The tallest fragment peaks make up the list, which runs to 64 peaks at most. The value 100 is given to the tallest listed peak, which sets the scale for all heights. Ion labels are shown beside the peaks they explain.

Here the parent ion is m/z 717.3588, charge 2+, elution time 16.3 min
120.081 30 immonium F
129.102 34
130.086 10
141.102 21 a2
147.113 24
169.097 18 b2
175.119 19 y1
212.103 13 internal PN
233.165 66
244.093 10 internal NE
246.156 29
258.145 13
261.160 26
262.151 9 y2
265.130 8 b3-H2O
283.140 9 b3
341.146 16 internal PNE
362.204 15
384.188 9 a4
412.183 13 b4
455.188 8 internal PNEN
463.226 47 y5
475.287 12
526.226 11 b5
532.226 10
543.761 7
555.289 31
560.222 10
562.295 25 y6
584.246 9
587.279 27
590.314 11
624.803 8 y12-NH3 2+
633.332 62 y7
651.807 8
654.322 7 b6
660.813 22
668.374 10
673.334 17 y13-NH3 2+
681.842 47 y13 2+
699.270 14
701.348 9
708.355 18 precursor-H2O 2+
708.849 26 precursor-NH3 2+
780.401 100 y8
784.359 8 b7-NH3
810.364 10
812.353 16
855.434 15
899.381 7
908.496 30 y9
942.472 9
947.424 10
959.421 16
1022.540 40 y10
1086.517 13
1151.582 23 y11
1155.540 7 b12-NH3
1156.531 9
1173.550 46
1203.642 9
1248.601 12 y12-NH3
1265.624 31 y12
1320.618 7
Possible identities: {"APNENKFAVGSGSR": "near certain, 99%"}
PTMs: none
Molecular formula: C60H96N20O21
Matched intensity: 56%
Backbone bonds with an ion: 11 of 13
Protein's organism: Homo sapiens
Observed mass: 1432.703 Da

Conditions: The origin of the sample is Homo sapiens. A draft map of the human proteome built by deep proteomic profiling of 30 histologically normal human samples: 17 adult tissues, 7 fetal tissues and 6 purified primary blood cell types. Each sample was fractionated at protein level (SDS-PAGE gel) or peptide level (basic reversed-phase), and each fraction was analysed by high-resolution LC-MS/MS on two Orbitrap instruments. Sample details: clinical group: histologically normal; time: adult; material: natural killer cells; extract: basic reversed-phase peptide fractionation; method: basic reversed-phase fractionation, LTQ Orbitrap Elite; fraction: 09. MS2 fragmentation method: HCD.